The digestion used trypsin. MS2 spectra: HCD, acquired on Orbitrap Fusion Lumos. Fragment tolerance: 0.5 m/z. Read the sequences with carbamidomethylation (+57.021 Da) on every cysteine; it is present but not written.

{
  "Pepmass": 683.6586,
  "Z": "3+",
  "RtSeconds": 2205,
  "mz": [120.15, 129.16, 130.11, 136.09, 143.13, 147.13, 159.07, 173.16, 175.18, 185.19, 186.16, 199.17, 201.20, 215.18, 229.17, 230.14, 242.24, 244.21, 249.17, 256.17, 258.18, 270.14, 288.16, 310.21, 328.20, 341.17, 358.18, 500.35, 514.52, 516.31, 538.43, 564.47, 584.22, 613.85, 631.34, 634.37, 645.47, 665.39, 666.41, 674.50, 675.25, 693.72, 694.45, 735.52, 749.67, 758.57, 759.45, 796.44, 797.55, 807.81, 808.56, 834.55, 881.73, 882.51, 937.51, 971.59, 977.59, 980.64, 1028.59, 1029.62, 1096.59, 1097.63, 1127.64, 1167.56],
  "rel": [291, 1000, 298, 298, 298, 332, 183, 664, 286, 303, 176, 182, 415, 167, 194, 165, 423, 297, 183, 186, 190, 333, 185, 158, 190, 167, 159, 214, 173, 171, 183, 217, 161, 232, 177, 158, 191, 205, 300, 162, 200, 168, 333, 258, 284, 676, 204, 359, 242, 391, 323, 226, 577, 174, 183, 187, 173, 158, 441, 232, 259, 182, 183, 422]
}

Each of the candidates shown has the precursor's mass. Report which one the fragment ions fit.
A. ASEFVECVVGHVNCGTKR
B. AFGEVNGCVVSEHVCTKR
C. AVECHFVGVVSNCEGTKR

(A)

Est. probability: 0.99
Ions assigned: 120.15 imm. F | 159.07 b2 | 175.18 y1 | 270.14 b3-H2O | 288.16 b3 | 516.31 b5-H2O | 564.47 y10²⁺ | 613.85 y11²⁺ | 631.34 y16³⁺ | 735.52 y6 | 758.57 y13²⁺ | 807.81 y14²⁺ | 834.55 y7 | 881.73 y15²⁺ | 971.59 y8 | 1028.59 y9 | 1029.62 y9+i | 1127.64 y10